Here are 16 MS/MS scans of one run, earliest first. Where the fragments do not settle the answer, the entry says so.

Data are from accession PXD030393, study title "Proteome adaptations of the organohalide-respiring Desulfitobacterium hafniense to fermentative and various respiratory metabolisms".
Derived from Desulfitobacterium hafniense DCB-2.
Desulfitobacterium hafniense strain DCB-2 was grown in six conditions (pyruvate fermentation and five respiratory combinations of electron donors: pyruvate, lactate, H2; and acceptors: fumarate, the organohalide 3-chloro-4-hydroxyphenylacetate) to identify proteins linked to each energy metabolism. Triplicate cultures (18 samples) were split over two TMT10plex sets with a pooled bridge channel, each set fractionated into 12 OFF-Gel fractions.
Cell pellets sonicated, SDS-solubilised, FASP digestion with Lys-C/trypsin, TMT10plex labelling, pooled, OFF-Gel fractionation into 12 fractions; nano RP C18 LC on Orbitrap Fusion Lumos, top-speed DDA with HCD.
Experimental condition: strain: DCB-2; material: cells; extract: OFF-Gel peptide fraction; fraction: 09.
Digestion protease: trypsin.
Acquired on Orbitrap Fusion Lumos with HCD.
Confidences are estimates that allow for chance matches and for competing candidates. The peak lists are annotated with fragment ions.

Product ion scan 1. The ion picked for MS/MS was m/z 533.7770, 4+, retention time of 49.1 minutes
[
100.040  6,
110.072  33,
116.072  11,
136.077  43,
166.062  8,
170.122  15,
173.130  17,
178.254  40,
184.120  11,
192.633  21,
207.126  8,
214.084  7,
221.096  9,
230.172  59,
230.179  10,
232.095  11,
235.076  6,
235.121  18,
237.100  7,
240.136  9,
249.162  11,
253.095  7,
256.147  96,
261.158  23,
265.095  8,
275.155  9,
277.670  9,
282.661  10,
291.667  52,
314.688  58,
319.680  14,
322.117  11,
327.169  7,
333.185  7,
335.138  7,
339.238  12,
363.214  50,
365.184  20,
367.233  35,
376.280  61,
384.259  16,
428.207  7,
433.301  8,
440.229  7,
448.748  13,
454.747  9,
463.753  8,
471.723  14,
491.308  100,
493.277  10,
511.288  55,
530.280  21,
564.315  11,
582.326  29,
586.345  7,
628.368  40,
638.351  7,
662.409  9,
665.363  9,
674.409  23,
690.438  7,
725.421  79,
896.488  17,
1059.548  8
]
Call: unassigned
Measured neutral mass: 2131.079 Da

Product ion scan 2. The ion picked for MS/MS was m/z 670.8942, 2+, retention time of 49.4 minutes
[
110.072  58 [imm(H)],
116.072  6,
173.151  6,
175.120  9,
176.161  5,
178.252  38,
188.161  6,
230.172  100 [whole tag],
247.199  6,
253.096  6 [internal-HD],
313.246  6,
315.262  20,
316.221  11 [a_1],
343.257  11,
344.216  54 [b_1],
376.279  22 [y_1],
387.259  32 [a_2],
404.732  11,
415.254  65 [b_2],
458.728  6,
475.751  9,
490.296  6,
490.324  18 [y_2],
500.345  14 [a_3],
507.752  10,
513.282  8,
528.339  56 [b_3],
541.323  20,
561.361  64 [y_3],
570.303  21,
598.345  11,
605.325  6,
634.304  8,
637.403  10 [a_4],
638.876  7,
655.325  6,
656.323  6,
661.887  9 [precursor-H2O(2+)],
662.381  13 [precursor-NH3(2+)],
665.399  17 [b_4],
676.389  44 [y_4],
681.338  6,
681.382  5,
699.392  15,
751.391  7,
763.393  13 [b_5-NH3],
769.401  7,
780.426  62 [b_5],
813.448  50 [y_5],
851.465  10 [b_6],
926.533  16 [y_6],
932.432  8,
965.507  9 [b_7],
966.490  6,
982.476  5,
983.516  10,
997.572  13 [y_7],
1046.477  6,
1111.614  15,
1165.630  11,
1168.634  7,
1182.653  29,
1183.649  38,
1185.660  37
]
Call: (tmt)-NALHDANK(tmt)
Chance of being right: 0.99
Protein: Chromosomal replication initiator protein DnaA (dnaA, B8FXW6); Measured neutral mass: 1339.774 Da

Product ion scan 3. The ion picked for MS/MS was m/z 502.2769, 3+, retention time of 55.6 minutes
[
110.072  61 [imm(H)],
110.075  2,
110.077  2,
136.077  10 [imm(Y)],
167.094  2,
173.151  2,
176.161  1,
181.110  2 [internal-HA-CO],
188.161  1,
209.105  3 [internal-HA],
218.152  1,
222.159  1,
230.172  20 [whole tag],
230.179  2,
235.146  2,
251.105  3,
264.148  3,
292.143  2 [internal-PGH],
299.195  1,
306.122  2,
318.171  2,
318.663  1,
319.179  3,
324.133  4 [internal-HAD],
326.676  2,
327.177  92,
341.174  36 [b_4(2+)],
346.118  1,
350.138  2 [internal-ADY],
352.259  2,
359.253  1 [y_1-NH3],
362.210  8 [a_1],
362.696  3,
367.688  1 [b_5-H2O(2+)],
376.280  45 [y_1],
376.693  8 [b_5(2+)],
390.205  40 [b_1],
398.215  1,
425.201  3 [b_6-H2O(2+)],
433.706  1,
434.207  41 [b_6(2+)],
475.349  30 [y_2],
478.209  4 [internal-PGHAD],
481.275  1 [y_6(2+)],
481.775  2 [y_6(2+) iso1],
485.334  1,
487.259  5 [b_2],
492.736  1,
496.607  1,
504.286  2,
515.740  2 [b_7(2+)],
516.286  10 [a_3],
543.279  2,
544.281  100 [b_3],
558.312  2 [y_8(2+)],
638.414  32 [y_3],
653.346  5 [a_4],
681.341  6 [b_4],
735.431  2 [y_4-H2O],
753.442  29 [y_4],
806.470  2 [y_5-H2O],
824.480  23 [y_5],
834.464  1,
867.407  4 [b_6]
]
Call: (tmt)-C(cam)PGHADYVK(tmt)
Chance of being right: 0.99
Protein: Elongation factor Tu (tuf, B8G1W4); Measured neutral mass: 1503.809 Da

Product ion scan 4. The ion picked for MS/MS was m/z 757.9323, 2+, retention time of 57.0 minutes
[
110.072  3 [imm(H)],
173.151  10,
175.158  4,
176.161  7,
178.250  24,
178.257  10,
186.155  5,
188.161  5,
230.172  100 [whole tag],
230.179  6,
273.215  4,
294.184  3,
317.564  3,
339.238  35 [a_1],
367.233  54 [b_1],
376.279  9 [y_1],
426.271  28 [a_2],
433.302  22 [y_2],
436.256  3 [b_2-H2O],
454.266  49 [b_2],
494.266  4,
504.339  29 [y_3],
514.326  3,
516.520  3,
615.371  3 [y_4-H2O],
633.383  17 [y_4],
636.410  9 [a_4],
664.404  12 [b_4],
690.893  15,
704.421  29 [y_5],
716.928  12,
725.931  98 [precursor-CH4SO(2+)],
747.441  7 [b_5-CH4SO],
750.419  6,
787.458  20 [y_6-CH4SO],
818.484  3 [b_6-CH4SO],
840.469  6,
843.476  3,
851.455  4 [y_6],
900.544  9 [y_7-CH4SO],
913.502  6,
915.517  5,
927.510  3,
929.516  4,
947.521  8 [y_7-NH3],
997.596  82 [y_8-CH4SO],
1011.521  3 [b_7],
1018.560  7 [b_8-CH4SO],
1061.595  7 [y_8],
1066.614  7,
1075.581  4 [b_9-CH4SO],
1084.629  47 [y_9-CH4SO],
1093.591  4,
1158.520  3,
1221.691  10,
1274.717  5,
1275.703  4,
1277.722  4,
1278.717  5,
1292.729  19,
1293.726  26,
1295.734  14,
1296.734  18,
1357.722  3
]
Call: (tmt)-HSPLM(ox)AEAGK(tmt)
Chance of being right: 0.99
Protein: Malonyl CoA-acyl carrier protein transacylase (Dhaf_3818, B8FRS4); Measured neutral mass: 1513.850 Da

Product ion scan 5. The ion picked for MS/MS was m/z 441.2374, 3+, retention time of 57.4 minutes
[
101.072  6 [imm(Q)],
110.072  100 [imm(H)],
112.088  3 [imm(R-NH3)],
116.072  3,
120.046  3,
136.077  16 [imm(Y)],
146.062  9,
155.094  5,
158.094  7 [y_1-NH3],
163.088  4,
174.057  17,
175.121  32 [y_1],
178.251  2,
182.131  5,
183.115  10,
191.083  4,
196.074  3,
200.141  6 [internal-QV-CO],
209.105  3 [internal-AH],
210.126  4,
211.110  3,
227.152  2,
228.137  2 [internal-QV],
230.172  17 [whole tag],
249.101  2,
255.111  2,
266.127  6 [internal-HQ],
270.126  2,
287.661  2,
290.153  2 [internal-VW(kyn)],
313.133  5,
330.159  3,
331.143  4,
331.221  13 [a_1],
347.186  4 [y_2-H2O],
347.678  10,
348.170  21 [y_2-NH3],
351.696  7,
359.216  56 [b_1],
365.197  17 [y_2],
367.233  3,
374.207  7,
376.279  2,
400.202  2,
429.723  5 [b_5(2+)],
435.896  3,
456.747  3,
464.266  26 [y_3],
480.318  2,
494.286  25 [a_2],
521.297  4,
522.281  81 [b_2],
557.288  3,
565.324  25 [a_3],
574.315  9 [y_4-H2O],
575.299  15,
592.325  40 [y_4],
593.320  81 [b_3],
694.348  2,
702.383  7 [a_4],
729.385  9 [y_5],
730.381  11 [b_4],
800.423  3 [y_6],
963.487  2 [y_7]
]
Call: (tmt)-EYAHQVW(kyn)R
Chance of being right: 0.90
Protein: Alpha-1,4 glucan phosphorylase (Dhaf_3199, B8G1G6); Measured neutral mass: 1320.690 Da

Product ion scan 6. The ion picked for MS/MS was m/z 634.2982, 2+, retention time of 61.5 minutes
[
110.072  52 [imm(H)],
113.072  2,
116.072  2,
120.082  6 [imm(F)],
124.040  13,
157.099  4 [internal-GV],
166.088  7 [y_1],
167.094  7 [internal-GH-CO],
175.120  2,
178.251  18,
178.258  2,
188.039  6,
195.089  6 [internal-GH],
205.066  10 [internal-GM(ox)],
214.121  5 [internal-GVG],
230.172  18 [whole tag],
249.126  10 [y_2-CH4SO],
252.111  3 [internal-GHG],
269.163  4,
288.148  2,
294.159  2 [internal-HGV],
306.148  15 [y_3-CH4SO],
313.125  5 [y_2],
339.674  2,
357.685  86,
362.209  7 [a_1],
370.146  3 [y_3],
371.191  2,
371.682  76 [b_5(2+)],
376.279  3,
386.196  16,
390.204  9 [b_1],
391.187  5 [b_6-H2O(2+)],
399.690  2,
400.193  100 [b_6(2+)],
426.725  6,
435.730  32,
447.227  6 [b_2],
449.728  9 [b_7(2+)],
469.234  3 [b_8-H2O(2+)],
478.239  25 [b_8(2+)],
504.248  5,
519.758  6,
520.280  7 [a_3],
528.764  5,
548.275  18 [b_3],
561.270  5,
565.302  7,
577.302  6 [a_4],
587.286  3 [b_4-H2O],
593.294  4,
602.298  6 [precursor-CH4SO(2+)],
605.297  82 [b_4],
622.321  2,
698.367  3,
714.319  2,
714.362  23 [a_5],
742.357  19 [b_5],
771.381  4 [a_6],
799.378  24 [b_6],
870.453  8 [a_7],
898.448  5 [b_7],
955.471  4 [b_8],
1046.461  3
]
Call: (tmt)-C(cam)GTGHGVGM(ox)F
Chance of being right: 0.99
Protein: Peptidase M24 (Dhaf_4587, B8FWU0); Measured neutral mass: 1266.582 Da

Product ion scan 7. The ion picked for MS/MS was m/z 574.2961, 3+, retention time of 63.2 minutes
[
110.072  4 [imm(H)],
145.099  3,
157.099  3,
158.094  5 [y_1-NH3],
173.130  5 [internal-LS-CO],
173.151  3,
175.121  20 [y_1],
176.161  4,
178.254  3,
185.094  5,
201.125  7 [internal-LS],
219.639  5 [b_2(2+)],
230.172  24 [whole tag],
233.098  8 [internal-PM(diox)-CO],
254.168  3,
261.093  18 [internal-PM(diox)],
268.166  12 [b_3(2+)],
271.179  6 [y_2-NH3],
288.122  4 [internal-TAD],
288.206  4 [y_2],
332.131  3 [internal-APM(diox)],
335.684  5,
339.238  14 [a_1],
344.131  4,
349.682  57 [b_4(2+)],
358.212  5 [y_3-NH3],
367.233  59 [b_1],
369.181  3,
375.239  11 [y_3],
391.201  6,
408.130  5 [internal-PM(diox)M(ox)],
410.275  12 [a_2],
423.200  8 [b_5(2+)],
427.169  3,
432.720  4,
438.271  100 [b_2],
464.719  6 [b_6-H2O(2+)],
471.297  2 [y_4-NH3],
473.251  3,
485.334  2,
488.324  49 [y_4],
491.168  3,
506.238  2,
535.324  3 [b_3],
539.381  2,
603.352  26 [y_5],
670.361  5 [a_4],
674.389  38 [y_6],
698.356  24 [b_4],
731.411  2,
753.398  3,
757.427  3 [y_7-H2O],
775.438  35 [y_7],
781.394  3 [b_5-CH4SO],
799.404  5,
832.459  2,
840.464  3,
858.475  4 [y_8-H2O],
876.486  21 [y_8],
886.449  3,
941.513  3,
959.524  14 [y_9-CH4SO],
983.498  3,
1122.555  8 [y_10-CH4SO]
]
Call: (tmt)-HAPM(diox)M(ox)TTADLSLR
Chance of being right: 0.90
Protein: Catalase-peroxidase (katG, Q24YU1); Measured neutral mass: 1719.866 Da

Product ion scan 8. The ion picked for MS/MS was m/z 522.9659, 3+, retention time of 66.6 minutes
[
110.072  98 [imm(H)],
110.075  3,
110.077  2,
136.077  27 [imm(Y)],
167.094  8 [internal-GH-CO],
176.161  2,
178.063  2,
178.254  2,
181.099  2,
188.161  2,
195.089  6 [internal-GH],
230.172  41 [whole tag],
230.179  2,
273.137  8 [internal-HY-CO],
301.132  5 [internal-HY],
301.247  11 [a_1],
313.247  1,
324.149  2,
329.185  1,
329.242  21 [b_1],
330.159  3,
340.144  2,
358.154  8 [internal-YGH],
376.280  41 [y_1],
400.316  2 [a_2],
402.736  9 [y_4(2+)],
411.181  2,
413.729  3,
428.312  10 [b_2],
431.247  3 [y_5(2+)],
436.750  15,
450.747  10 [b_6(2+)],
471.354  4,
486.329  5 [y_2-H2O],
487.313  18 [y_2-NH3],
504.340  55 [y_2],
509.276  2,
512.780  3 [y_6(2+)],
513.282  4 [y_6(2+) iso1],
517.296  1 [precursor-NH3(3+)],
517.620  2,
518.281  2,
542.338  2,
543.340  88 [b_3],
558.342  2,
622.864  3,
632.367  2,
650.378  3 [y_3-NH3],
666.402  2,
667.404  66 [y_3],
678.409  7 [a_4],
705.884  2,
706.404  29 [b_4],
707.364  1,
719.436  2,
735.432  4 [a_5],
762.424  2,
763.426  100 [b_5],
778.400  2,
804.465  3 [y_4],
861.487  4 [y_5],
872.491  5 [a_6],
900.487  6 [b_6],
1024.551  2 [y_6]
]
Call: (tmt)-VVDYGHYQK(tmt)
Chance of being right: 0.99
Protein: Metallophosphoesterase (Dhaf_3376, B8G2P4); Measured neutral mass: 1565.876 Da

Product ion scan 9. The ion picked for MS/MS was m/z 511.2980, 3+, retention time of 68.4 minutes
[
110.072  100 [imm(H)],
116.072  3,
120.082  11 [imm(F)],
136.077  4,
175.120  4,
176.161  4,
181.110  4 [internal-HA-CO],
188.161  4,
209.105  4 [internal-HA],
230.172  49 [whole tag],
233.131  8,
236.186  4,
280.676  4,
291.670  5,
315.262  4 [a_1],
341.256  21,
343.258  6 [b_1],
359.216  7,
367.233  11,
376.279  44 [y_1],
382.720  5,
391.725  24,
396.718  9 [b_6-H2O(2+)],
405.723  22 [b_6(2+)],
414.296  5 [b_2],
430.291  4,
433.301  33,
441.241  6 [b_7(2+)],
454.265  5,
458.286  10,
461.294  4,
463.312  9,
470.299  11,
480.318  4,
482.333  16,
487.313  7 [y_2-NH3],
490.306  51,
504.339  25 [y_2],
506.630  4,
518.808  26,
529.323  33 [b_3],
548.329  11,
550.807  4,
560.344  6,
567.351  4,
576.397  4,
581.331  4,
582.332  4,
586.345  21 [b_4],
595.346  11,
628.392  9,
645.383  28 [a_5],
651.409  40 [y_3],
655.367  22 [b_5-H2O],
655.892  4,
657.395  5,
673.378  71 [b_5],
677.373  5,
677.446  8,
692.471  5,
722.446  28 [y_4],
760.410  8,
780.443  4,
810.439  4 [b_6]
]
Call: (tmt)-LADGSHAFQK(tmt)
Chance of being right: 0.99
Protein: Nitroreductase (Dhaf_2131, B8FS29); Measured neutral mass: 1530.872 Da

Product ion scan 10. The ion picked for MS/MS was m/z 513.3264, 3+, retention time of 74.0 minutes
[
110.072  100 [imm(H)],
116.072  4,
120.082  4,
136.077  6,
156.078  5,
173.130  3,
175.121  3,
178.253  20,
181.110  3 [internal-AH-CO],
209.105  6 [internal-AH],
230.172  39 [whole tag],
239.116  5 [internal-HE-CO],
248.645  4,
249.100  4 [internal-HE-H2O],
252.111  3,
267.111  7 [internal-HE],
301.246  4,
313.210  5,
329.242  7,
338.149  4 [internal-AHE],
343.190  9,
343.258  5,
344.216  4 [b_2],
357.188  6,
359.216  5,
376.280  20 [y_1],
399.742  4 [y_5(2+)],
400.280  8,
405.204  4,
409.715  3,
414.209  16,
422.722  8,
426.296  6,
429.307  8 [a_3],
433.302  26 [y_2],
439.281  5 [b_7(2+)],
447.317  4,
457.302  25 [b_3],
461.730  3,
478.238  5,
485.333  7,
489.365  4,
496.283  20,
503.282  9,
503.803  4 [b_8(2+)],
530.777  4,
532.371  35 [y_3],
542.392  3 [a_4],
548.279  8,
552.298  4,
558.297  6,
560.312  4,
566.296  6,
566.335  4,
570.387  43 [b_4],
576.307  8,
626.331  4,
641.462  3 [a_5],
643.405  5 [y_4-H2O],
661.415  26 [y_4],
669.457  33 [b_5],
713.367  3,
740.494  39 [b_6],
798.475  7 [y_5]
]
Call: (tmt)-GGILVAHEVGK(tmt)
Chance of being right: 0.99
Protein: Orotate phosphoribosyltransferase (pyrE, B8FT06); Measured neutral mass: 1536.957 Da

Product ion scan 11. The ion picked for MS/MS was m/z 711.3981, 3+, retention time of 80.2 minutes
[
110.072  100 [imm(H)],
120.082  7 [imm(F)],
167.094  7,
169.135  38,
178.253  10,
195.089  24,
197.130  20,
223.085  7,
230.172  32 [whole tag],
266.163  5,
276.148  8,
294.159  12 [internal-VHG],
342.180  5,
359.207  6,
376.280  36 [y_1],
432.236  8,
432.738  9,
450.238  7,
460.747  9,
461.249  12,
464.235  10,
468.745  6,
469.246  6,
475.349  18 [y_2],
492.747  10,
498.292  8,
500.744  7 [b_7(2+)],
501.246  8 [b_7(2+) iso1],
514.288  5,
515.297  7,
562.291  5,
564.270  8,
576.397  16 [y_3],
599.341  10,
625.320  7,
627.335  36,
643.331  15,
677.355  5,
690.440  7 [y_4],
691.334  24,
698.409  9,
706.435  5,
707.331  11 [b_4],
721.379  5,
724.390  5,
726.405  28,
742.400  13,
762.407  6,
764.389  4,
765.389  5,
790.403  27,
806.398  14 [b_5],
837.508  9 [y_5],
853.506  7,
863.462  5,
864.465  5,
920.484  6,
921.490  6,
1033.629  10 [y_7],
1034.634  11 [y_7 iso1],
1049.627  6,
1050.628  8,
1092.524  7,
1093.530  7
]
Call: (tmt)-M(diox)GQEVHGVPVFNTVK(tmt)
Chance of being right: 0.85
Protein: CoA-binding domain protein (Dhaf_3087, B8G049); Measured neutral mass: 2131.172 Da

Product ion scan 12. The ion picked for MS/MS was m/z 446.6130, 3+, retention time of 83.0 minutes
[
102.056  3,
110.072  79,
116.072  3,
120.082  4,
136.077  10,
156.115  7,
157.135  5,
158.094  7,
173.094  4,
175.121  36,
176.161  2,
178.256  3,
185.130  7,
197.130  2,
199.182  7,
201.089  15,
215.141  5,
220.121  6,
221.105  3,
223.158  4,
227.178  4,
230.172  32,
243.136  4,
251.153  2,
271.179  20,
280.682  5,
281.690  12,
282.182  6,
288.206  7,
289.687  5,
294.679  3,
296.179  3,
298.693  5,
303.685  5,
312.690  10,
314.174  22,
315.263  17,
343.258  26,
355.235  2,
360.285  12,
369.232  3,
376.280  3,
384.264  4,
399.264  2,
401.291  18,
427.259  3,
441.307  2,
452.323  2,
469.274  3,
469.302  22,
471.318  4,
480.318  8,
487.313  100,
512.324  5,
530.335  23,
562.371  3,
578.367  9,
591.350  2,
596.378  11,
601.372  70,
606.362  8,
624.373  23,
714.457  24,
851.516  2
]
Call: unknown
Measured neutral mass: 1336.817 Da

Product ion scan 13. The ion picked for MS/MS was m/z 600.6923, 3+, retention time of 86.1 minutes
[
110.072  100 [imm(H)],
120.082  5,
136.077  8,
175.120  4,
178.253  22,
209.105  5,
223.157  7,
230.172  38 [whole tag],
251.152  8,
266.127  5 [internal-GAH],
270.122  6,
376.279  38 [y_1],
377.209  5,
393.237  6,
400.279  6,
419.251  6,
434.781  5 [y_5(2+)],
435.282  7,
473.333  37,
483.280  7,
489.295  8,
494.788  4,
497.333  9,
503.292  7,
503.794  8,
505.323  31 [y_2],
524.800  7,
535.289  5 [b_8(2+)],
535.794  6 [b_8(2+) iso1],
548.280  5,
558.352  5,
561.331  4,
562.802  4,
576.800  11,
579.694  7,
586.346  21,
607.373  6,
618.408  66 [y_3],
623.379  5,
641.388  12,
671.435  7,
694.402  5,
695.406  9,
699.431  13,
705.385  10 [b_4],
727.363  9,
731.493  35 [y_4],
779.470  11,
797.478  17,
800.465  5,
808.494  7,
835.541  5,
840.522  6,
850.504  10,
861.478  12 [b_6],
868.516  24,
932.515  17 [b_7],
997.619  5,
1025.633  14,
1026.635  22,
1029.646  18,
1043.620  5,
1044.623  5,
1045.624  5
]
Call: (tmt)-M(diox)AIQVGAHLLEK(tmt)
Chance of being right: 0.90
Protein: Alanine dehydrogenase (Dhaf_2068, B8FRW7); Measured neutral mass: 1799.055 Da

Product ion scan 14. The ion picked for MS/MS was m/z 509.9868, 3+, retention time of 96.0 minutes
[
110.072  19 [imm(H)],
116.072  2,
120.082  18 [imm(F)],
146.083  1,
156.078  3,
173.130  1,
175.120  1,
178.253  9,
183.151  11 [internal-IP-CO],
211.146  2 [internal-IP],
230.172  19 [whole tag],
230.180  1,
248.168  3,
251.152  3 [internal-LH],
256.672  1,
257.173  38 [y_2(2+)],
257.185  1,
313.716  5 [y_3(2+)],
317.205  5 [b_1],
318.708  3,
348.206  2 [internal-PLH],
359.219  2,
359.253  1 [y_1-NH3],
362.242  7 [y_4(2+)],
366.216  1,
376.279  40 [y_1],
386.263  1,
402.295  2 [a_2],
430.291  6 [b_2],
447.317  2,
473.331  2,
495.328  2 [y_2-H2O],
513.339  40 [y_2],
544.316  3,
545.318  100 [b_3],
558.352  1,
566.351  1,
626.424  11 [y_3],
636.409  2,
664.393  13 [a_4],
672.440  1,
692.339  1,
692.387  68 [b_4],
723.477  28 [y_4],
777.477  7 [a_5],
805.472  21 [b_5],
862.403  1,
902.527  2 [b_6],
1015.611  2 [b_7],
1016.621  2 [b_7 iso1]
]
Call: (tmt)-SLDFIPLHK(tmt)
Chance of being right: 0.99
Protein: DNA binding domain protein, excisionase family (Dhaf_4561, B8FWR4); Measured neutral mass: 1526.939 Da

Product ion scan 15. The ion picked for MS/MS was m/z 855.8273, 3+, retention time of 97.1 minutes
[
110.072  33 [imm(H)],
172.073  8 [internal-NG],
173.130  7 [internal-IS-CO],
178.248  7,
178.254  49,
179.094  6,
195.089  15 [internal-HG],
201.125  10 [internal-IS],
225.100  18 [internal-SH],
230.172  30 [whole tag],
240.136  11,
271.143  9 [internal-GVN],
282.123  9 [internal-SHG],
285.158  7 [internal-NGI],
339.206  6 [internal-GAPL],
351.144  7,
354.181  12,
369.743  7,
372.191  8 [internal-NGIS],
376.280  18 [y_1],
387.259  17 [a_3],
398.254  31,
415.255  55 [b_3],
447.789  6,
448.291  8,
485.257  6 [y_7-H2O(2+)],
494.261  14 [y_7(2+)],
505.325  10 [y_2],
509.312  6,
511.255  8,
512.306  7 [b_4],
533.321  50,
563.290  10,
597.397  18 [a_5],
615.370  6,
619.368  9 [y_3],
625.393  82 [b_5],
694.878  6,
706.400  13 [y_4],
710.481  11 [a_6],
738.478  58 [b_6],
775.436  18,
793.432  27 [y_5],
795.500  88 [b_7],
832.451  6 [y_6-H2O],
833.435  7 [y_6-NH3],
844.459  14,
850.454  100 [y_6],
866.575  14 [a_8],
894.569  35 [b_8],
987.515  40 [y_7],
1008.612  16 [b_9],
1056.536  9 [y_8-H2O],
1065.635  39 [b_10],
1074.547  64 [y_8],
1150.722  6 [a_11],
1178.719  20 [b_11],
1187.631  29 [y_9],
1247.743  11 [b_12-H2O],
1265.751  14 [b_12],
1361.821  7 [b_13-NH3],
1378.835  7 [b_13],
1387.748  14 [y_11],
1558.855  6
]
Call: (tmt)-GGAPLLGVNGISIISHGSSNEK(tmt)
Chance of being right: 0.99
Protein: Phosphate acyltransferase (plsX, B8FRS7); Measured neutral mass: 2564.460 Da

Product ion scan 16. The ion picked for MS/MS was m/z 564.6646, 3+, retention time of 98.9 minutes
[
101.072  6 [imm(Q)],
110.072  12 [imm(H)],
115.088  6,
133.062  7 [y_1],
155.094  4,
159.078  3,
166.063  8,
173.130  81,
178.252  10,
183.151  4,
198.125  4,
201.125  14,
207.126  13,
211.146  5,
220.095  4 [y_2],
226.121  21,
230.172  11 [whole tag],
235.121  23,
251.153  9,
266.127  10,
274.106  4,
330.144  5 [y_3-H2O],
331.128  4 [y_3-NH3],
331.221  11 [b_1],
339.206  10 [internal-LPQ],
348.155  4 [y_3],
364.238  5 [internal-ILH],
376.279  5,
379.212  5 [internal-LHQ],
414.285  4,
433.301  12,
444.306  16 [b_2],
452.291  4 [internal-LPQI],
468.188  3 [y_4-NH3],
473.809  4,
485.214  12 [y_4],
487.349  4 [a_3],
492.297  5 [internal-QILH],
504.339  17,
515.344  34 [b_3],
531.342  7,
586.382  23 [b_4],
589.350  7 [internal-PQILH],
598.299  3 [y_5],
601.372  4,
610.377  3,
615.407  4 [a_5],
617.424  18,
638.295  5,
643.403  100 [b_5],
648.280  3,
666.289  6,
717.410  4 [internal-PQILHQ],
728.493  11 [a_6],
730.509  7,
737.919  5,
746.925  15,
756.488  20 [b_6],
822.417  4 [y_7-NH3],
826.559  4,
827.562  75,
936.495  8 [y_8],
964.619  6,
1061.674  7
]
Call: (tmt)-TLAAGLPQILHQSN
Chance of being right: 0.99
Protein: Ferredoxin (Dhaf_3310, B8G2H8); Measured neutral mass: 1690.972 Da